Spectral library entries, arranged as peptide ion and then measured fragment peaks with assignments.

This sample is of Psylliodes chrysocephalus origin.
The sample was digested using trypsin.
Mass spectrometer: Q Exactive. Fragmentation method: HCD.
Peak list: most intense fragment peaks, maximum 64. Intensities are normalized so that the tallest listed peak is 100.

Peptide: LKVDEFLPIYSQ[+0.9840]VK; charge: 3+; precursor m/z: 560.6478
120.081 100 Imm-F
128.107 8
129.102 24 y1-H2O
130.086 8 y1-NH3
136.076 31 Imm-Y
143.118 28
147.113 18 y1
159.091 23
173.128 25
175.119 18
183.149 35
185.165 82
201.124 25
211.144 20
213.087 9
213.160 48
229.118 12
235.143 11
244.164 14
246.180 11 y2
249.123 49
263.139 13
270.182 12
277.118 28
320.165 11
341.253 9 b3
364.147 8
369.251 17
399.151 8
407.715 17
418.233 28 y7 2+
446.784 25
462.253 10 y4
466.238 8
484.239 9
512.237 12
540.312 8
545.329 13
580.284 28
590.278 10 internal PIYSQ[+0.9840]
625.319 34 y5
639.325 87
644.398 18
649.407 14
649.905 26
653.393 10
708.389 8
717.373 13
732.394 24 b6
733.388 8
738.401 13 y6
743.416 9
744.424 18
766.361 12
809.429 33
814.422 27
815.413 11
823.384 31
835.458 45 y7
844.515 45
845.494 24
908.502 73
949.477 16
970.454 11
Match confidence: 95%

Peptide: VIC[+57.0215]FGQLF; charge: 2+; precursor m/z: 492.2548
70.066 5
72.081 29 Imm-V
83.777 2
84.045 6 Imm-Q-NH3
84.081 1
86.097 100 Imm-L/I
86.102 2
101.071 4 Imm-Q
120.081 51 Imm-F
129.102 5
130.086 1
133.043 7 Imm-C(cam)
147.113 5
157.134 1
166.070 1
166.086 55 y1
169.134 8
185.165 15 a2
186.087 6 internal GQ
197.128 13
199.180 5
213.160 7 b2
229.117 3
245.075 2
260.196 3
274.121 4 internal IC[+57.0215]
279.170 10 y2
280.111 6 internal C[+57.0215]F-CO
282.181 2
289.144 3
296.196 9
299.170 3 internal GQL
305.101 2
308.105 7 internal C[+57.0215]F
328.113 3
330.180 6
333.155 4 internal FGQ
346.123 3
358.160 1
361.242 3
365.125 3 internal C[+57.0215]FG
373.189 13 b3
379.231 3
382.152 5
409.279 1
413.213 3
431.227 3
441.196 3
445.242 1
446.241 3 y4-H2O
478.301 2
490.285 3
520.256 1 b4
526.301 3
544.313 4
577.276 3 b5
592.251 3
594.303 5
605.314 12
606.265 2
625.370 3
705.338 3 b6
718.398 11
831.479 5
Match confidence: 98%

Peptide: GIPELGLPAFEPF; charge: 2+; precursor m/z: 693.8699
102.055 3 Imm-E
120.081 12 Imm-F
129.102 2
136.076 2
143.118 5 a2
166.086 9 y1
169.097 4 internal PA
171.113 2 b2
175.119 3
181.098 1
186.088 2
199.108 2 internal PE-CO
209.092 3 internal PE-H2O
211.144 1 internal IP
227.103 13 internal PE
244.131 3
263.139 100 y2
277.117 4 internal FE
305.104 2
316.165 5 internal PAF
339.204 1 internal GLPA
340.186 9 internal IPE
341.219 2
374.169 3 y3-H2O
392.182 2 y3
397.208 8 b4
414.235 2
417.214 4
426.307 2
445.208 24 internal PAFE
454.301 1
460.288 2
482.298 10 a5
486.273 1
502.231 2
510.292 11 b5
539.322 3 a6
549.306 3 b6-H2O
567.314 9 b6
587.321 3
589.323 1
615.315 5
652.405 6 a7
678.381 4
680.400 5 b7
707.341 10 y6
720.376 2
948.420 2
954.493 4
Match confidence: 99%

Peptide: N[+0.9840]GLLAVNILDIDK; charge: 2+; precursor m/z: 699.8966
104.053 8
120.081 29
129.103 10 y1-H2O
136.075 8
147.113 12 y1
169.134 5
171.112 6 internal GL
173.055 10 b2
175.119 7
183.149 6
185.128 10 internal LA
187.144 5
197.128 7
199.180 10 internal LL-CO
200.139 6 internal NI-CO
215.138 8
227.175 9 internal LL
228.134 9 internal NI
229.118 7 internal LD
233.164 6
240.134 6
241.118 17
243.134 5
258.145 50 a3
262.140 18 y2
284.123 7
285.156 10 internal AVN
286.140 90 b3
312.154 10
327.202 6 internal VNI
329.180 7
357.175 11
371.229 25 a4
375.225 18 y3
398.241 14 internal LAVN
399.224 23 b4
414.270 6
423.188 30
425.242 9
441.196 17
442.267 25 a5
456.252 35
470.260 29 b5
490.251 30 y4
511.321 5
524.305 5
536.270 18
554.281 9
569.328 11 b6
584.317 10
585.355 7
603.335 22 y5
626.354 10
716.420 12 y6
731.384 24
743.375 5
770.484 10
771.486 11
830.463 42 y7
844.468 25
858.514 6
929.530 62 y8
1000.567 100 y9
1113.652 33 y10
Match confidence: 98%